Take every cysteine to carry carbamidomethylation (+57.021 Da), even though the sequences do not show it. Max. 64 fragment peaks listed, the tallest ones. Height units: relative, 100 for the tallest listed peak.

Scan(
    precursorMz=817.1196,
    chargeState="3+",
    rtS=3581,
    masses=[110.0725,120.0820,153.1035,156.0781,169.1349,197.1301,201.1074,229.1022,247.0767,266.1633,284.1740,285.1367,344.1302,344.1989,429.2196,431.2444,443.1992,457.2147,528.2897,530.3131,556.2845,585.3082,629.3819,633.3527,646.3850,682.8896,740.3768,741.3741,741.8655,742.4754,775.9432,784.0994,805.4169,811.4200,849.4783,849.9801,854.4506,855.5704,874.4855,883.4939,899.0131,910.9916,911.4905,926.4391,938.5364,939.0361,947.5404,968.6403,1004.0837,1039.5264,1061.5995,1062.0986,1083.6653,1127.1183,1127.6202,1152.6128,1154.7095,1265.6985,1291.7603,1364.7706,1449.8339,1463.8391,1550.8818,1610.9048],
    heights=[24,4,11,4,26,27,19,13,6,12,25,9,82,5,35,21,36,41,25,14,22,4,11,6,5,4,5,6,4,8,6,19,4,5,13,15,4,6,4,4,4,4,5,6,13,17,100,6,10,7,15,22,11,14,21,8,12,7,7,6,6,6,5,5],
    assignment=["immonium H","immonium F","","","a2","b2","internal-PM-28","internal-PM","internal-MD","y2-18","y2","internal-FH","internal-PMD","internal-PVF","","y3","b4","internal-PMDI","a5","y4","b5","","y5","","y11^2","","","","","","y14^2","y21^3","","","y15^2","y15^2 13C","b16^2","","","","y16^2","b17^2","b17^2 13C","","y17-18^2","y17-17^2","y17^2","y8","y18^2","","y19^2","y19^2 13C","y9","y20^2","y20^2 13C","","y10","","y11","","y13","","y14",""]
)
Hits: {"VPMDIPVFTGTHADLLIVVFHK": "confident, 99%"}
PTMs: none
Theoretical neutral mass: 2448.3239 Da
Cleavages seen: 18 of 21
Protein match: Protein HID1 (HID1, Q8IV36)
Protein's organism: Homo sapiens
Precursor neutral mass: 2448.337 Da
Order not fixed by the main ion series: G10-T11, H21-K22

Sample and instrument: Sample origin: Homo sapiens. Proteins were subjected to digestion with trypsin. Fragmentation = HCD.